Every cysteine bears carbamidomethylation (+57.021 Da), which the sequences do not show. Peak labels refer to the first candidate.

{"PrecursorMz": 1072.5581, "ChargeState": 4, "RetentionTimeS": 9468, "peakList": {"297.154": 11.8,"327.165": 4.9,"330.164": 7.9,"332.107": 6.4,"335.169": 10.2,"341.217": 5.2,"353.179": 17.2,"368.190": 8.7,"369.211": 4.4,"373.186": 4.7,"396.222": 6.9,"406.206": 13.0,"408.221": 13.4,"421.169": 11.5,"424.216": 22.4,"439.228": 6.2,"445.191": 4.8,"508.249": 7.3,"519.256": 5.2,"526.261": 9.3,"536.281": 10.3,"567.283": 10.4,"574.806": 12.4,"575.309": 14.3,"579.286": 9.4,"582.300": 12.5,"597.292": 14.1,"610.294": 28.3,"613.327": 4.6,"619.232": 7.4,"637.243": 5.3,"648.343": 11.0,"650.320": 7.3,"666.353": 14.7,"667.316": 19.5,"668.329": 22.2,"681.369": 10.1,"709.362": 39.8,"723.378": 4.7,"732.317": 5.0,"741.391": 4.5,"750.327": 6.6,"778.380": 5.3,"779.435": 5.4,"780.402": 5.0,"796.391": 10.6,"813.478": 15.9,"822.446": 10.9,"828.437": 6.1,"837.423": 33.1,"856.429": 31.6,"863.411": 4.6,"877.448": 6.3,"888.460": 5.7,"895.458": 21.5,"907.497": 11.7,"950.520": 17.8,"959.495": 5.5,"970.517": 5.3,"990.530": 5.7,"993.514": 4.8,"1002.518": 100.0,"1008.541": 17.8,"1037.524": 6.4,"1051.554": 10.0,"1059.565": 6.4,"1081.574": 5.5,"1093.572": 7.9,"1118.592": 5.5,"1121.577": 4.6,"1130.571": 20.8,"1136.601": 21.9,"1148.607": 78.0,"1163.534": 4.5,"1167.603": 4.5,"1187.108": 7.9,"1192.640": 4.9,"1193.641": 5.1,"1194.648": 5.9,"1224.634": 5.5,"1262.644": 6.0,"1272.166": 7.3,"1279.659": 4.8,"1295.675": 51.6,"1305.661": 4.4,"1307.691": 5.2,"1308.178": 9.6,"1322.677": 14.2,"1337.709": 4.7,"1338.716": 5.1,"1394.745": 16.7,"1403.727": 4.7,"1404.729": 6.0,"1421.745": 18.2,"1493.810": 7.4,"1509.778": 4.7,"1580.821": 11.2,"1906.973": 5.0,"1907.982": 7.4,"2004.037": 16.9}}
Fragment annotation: 1002.518 -> y18^2, 1148.607 -> y10, 1295.675 -> y11, 837.423 -> y7, 610.294 -> internal-PPASAW, 424.216 -> internal-PPASA, 668.329 -> b8, 1136.601 -> b12, 895.458 -> b10, 667.316 -> y5, 1421.745 -> b14, 1008.541 -> b11, 353.179 -> internal-PPAS, 2004.037 -> y18, 1394.745 -> y12, 575.309 -> y10^2 isotope, 1322.677 -> b13, 597.292 -> b7, 408.221 -> y3, 574.806 -> y10^2, 297.154 -> internal-PQA, 421.169 -> internal-SFAD, 1580.821 -> y13, 648.343 -> y11^2, 796.391 -> b9, 567.283 -> internal-PQAAAQ, 536.281 -> y4, 1051.554 -> y9, 579.286 -> b7-H2O, 526.261 -> b6, 368.190 -> internal-PQAA, 330.164 -> internal-SEI, 1907.982 -> y35-H2O^2, 650.320 -> b8-H2O, 508.249 -> b6-H2O, 332.107 -> internal-DSE, 877.448 -> b10-H2O, 439.228 -> internal-PQAAA, 1404.729 -> b14-NH3, 990.530 -> b11-H2O, 1118.592 -> b12-H2O, 778.380 -> b9-H2O, 519.256 -> y4-NH3, 341.217 -> internal-QVL, 1906.973 -> y17, 780.402 -> y6, 327.165 -> b4, 445.191 -> internal-DSEI, 993.514 -> y18-H2O^2, 373.186 -> internal-WVS, 1403.727 -> b14-H2O, 369.211 -> internal-PTLG, 1305.661 -> b13-NH3
Suggested sequence: GATPQAAAQVLQWVSFADSEIIPPASAWVFPTLGIMQFNK (confidence 99%)
Modifications: none
Theoretical neutral mass: 4286.1874 Da
Error: +3.7 ppm
Matched intensity: 66%
Bonds covered: 22 of 39
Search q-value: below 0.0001
Source protein: Eukaryotic translation elongation factor 1 gamma (EEF1G, A0A671VRW6)
Position in protein: 98-137
Precursor neutral mass: 4286.203 Da
Stretches of unproven order: G1-P4, Q5-A6, S15-I22, P24-A27, T32-L33, F38-K40

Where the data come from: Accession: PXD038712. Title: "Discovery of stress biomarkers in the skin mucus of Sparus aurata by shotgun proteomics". The sample originates from Sparus aurata. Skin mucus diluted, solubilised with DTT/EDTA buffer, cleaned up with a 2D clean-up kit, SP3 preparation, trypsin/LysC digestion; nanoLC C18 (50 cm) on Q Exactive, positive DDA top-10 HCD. Experimental condition: material: skin mucus; treatment: hypoxia. The proteins were cleaved with trypsin. Instrument: Q Exactive.